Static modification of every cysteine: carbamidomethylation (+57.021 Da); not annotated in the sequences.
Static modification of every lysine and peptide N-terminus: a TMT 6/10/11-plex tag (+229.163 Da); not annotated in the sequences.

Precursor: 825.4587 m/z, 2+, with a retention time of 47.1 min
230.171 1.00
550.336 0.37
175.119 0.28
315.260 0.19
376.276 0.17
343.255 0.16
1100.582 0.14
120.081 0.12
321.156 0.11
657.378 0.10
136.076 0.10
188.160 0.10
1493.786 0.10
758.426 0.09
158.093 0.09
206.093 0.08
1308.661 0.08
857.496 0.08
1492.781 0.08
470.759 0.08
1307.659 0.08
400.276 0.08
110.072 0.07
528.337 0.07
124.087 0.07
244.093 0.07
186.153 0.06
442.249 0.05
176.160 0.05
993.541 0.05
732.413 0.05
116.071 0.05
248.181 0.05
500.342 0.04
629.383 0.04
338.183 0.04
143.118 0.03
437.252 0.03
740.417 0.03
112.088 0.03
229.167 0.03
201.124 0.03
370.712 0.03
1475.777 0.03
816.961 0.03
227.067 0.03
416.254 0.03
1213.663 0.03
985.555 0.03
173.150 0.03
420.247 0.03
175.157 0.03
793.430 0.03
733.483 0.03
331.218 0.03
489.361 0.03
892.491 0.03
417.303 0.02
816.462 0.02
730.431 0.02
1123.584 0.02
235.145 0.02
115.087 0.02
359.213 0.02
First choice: IGQETVQDIVYR, probability 99%
Calculated monoisotopic mass: 1648.8987 Da
Error: +2.5 ppm
Share of listed intensity explained: 67%
Cleavages seen: 11 of 11
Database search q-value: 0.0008
Protein match: Mediator of RNA polymerase II transcription subunit 30 (Med30, Q9CQI9)
Organism: Mus musculus
Measured neutral mass: 1648.903 Da
Residues whose order the peaks leave open: none
Fragment annotation:
230.171 1.00 whole tag
550.336 0.37 y4
175.119 0.28 y1
315.260 0.19 a1
376.276 0.17 ?
343.255 0.16 b1
1100.582 0.14 b8
120.081 0.12 ?
321.156 0.11 y2-NH3
657.378 0.10 b4
136.076 0.10 immonium Y
188.160 0.10 ?
1493.786 0.10 ?
758.426 0.09 b5
158.093 0.09 y1-NH3
206.093 0.08 ?
1308.661 0.08 y11 isotope
857.496 0.08 b6
1492.781 0.08 ?
470.759 0.08 ?
1307.659 0.08 y11
400.276 0.08 b2
110.072 0.07 ?
528.337 0.07 b3
124.087 0.07 ?
244.093 0.07 internal QD
186.153 0.06 ?
442.249 0.05 ?
176.160 0.05 ?
993.541 0.05 y8
732.413 0.05 ?
116.071 0.05 ?
248.181 0.05 ?
500.342 0.04 a3
629.383 0.04 a4
338.183 0.04 y2
143.118 0.03 ?
437.252 0.03 y3
740.417 0.03 b5-H2O
112.088 0.03 immonium R-NH3
229.167 0.03 ?
201.124 0.03 internal TV
370.712 0.03 ?
1475.777 0.03 ?
816.961 0.03 ?
227.067 0.03 ?
416.254 0.03 ?
1213.663 0.03 b9
985.555 0.03 b7
173.150 0.03 ?
420.247 0.03 ?
175.157 0.03 ?
793.430 0.03 y6
733.483 0.03 ?
331.218 0.03 ?
489.361 0.03 ?
892.491 0.03 y7
417.303 0.02 ?
816.462 0.02 ?
730.431 0.02 a5
1123.584 0.02 ?
235.145 0.02 ?
115.087 0.02 ?
359.213 0.02 ?

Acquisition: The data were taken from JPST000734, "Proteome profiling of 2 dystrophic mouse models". Source species: Mus musculus. Experimental condition: strain: C57BL/6 background; material: tibialis anterior muscle; health: mixed: healthy and Duchenne muscular dystrophy models; multiplexed genotypes: wild type, mdx, mdx52 (3 mice each); fraction: IEF fraction 36. enzyme=trypsin. The mass spectrometer used was Q Exactive, with HCD as the fragmentation method.